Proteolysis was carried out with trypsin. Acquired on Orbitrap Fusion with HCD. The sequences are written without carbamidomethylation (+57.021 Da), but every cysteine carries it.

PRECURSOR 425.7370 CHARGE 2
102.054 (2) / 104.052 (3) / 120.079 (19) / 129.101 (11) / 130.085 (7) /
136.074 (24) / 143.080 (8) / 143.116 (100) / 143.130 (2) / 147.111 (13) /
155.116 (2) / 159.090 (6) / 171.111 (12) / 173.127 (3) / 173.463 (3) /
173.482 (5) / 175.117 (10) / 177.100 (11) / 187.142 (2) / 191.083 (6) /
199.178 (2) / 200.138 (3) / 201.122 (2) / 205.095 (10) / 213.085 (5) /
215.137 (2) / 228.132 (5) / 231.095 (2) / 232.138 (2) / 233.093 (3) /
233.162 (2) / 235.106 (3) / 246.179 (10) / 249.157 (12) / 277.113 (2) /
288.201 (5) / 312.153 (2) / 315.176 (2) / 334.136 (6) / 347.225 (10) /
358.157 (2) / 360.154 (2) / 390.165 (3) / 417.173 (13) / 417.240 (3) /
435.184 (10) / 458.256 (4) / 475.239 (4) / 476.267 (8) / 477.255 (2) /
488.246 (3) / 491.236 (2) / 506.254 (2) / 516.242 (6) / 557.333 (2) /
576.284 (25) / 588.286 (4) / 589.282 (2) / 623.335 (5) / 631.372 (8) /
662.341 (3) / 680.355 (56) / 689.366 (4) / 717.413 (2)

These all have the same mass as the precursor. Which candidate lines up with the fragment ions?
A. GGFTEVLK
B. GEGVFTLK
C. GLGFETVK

Option C, GLGFETVK. How many b and y ions match? 1 for A, 1 for B and 8 for C.

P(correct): 0.99
Ion assignments:
102.054	E immonium
120.079	F immonium
129.101	y1-H2O
130.085	y1-NH3
143.116	a2
147.111	y1
171.111	b2
173.127	TV-CO internal
177.100	GF-CO internal
200.138	a3
201.122	TV internal
205.095	GF internal
213.085	ET-H2O internal
228.132	b3
231.095	ET internal
246.179	y2
277.113	FE internal
334.136	GFE internal
347.225	y3
435.184	GFET internal
458.256	y4-H2O
476.267	y4
623.335	y5
662.341	y6-H2O
680.355	y6